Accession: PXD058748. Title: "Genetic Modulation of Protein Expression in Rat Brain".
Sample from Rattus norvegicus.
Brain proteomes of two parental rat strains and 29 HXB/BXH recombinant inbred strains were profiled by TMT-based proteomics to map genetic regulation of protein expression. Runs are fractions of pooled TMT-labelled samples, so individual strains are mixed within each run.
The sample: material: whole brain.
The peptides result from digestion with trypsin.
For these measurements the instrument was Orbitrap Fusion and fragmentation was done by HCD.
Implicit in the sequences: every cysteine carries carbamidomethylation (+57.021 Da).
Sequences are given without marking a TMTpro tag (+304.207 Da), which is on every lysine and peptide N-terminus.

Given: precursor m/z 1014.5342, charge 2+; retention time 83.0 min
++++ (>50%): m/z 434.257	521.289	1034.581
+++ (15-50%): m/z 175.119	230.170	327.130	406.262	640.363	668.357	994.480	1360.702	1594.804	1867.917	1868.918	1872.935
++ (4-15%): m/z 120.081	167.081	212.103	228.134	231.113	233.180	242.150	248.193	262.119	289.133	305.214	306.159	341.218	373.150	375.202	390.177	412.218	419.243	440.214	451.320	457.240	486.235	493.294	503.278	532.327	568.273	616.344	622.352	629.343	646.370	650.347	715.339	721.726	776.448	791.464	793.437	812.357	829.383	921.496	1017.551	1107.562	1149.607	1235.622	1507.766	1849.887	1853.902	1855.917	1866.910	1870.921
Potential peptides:
* ESFPNDLQFNILMR, high, 99%
Mods: only the fixed ones
Elemental formula: C85[13C]7H143N21[15N]2O26S
Monoisotopic mass: 2027.0471 Da
Bonds covered: 12 of 13
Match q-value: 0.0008
From protein: CLIP-associating protein 2 (Clasp2, Q99JD4)
Protein's organism: Rattus norvegicus
Precursor neutral mass: 2027.054 Da
Residues whose order the peaks leave open: P4-N5
Assigned peaks:
F immonium	120.081
y1+	175.119
internal PN	212.103
internal NI	228.134
internal LQ	242.150
internal FN	262.119
y2-NH3+	289.133
intact tag	305.214
y2+	306.159
internal PND	327.130
internal NIL	341.218
internal FNI	375.202
internal QFN	390.177
a1+	406.262
y3+	419.243
b1+	434.257
internal PNDL	440.214
a2+	493.294
b2-H2O+	503.278
b2+	521.289
y4+	532.327
internal PNDLQ	568.273
y5-NH3+	629.343
a3+	640.363
y5+	646.370
b3-H2O+	650.347
b3+	668.357
internal PNDLQF	715.339
y6+	793.437
y7+	921.496
b6+	994.480
y8-NH3+	1017.551
y8+	1034.581
b7+	1107.562
y9+	1149.607
b8+	1235.622
y11+	1360.702
y12+	1507.766
y13+	1594.804